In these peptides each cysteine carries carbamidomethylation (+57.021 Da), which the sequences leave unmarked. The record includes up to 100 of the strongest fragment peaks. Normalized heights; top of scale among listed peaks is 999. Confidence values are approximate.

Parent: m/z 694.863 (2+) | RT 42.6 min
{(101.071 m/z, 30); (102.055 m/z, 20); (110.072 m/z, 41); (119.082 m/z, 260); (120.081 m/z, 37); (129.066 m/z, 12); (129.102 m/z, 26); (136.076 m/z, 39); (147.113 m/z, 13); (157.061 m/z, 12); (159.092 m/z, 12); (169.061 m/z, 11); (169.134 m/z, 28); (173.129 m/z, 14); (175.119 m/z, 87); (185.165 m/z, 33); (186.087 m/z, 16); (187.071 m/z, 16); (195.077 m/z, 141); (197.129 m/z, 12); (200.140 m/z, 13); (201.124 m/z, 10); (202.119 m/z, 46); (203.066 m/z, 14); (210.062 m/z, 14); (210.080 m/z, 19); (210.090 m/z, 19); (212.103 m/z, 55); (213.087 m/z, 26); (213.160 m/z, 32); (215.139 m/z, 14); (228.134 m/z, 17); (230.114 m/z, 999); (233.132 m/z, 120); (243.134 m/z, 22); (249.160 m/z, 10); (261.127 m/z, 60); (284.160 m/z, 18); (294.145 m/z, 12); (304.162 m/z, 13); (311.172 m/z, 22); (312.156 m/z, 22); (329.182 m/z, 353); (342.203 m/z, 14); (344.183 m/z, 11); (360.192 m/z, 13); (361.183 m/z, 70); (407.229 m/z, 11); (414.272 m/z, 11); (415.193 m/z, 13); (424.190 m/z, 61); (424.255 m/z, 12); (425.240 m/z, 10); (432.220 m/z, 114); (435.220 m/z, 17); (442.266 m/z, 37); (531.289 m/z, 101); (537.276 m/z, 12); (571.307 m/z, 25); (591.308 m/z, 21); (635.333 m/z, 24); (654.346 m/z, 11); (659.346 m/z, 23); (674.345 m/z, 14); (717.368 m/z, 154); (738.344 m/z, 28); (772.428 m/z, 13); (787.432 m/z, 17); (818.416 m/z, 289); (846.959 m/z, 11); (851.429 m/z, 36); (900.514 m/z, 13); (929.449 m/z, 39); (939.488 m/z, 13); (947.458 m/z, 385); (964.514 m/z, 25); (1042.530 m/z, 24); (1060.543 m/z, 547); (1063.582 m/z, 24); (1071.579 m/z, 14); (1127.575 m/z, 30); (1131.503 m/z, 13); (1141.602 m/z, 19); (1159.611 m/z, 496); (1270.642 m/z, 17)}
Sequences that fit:
- TQVLETWVAGER (secure)
Formula: C61H97N17O20
Theoretical neutral mass: 1387.7096 Da
Share of listed intensity explained: 76%
Backbone bonds with an ion: 10 of 11
Precursor neutral mass: 1387.711 Da
Explained peaks: 101.071: imm. Q; 102.055: imm. E; 129.066: internal AG; 159.092: imm. W; 169.061: internal GE-H2O; 175.119: y1+; 185.165: internal VL-CO; 187.071: internal GE; 200.140: internal QV-CO; 202.119: a2+; 212.103: b2-H2O+; 213.087: b2-NH3+; 213.160: internal VL; 215.139: internal LE-CO; 228.134: internal QV; 230.114: b2+; 243.134: internal LE; 304.162: y2+; 311.172: b3-H2O+; 312.156: b3-NH3+; 329.182: b3+; 342.203: internal VLE; 344.183: internal LET; 361.183: y3+; 414.272: a4+; 415.193: y4-NH3+; 424.255: b4-H2O+; 425.240: b4-NH3+; 432.220: y4+; 442.266: b4+; 531.289: y5+; 571.307: b5+; 635.333: y11-H2O++; 654.346: b6-H2O+; 717.368: y6+; 818.416: y7+; 929.449: y8-H2O+; 939.488: b8-H2O+; 947.458: y8+; 1042.530: y9-H2O+; 1060.543: y9+; 1141.602: y10-H2O+; 1159.611: y10+; 1270.642: y11-NH3+

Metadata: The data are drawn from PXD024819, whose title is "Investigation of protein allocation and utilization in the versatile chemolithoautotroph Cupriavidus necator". The sample was prepared from Cupriavidus necator H16. Experimental condition: strain: H16 (DSM 428); genome: GCA_000009285.2; material: whole cells; setting: chemostat steady state; medium: minimal medium, ammonium limitation (fructose carbon source); dilution rate: 0.20 per hour. Proteins were digested with trypsin. Instrument: Q Exactive HF, HCD.